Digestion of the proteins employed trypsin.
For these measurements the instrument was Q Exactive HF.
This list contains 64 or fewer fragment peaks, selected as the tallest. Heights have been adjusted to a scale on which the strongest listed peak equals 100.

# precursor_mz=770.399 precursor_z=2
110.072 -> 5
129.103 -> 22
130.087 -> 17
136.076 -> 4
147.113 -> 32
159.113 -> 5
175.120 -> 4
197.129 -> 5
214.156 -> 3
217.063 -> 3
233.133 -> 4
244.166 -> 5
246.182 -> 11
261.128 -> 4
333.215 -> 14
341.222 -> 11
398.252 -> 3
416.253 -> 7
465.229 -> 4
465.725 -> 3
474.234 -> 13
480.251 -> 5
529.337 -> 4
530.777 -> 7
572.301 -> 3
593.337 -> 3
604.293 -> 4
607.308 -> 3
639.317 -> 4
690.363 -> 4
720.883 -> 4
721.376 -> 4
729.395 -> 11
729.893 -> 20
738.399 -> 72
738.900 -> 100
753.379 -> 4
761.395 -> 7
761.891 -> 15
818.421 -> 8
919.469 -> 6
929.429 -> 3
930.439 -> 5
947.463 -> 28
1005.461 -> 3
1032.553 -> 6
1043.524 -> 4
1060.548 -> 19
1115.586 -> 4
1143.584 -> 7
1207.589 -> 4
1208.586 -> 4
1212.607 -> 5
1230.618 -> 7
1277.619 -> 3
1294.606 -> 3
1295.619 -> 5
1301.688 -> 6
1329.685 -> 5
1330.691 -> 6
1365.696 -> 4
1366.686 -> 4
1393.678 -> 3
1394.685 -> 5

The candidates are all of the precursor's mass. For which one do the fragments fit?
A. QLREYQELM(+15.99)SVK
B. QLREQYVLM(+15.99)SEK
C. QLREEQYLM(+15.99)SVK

A
The counts of b and y ions that match are 16 for A, 4 for B and 14 for C.

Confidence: confident
Annotation: {"129.103": "y1-H2O", "130.087": "y1-NH3", "136.076": "imm. Y", "147.113": "y1", "214.156": "a2", "246.182": "y2", "333.215": "y3", "398.252": "b3", "416.253": "y4-CH4SO", "465.229": "b7-H2O++", "465.725": "b7-NH3++", "474.234": "b7++", "480.251": "y4", "529.337": "y5-CH4SO", "530.777": "b8++", "593.337": "y5", "604.293": "b9++", "690.363": "b5", "738.399": "p-CH4SO++", "738.900": "p-CH4SO++ 13C", "761.395": "p-H2O++", "761.891": "p-NH3++", "818.421": "b6", "919.469": "a7", "930.439": "b7-NH3", "947.463": "b7", "1032.553": "a8", "1043.524": "b8-NH3", "1060.548": "b8", "1143.584": "b9-CH4SO", "1207.589": "b9", "1208.586": "b9 13C", "1230.618": "b10-CH4SO", "1294.606": "b10", "1295.619": "b10 13C", "1329.685": "b11-CH4SO", "1330.691": "b11-CH4SO 13C", "1365.696": "a11", "1393.678": "b11", "1394.685": "b11 13C"}